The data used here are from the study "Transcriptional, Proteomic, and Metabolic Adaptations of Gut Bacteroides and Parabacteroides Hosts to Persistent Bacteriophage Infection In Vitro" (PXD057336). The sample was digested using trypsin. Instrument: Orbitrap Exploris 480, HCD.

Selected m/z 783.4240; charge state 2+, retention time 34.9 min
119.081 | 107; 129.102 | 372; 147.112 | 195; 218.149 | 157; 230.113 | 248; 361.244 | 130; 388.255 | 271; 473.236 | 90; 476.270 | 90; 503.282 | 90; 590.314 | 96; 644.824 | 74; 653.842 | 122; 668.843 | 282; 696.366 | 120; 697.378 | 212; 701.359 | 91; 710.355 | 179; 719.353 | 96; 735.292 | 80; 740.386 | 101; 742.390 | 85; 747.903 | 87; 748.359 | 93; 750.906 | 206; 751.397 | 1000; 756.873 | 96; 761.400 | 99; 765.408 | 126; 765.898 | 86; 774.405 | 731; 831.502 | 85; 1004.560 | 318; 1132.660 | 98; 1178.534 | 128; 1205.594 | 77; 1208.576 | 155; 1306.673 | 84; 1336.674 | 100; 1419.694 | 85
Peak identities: 129.10 (y1-H2O) | 1004.56 (y9) | 697.38 (y13 2+) | 147.11 (y1) | 361.24 (y3) | 1132.66 (y10) | 701.36 (b14-H2O 2+) | 476.27 (y4) | 747.90 (y14 2+) | 1205.59 (b12) | 644.82 (b13-H2O 2+)
Likeliest peptide: ATSSSKGETLKDTIK
Reliability: 99%
Competing matches: none close
Molecular formula: C65H116N18O26; Calculated monoisotopic mass: 1564.8308 Da; Mass error: +1.7 ppm; Intensity explained: 25%; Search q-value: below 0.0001; Protein match: Aspartate carbamoyltransferase (pyrB, A0AAQ0LIV2)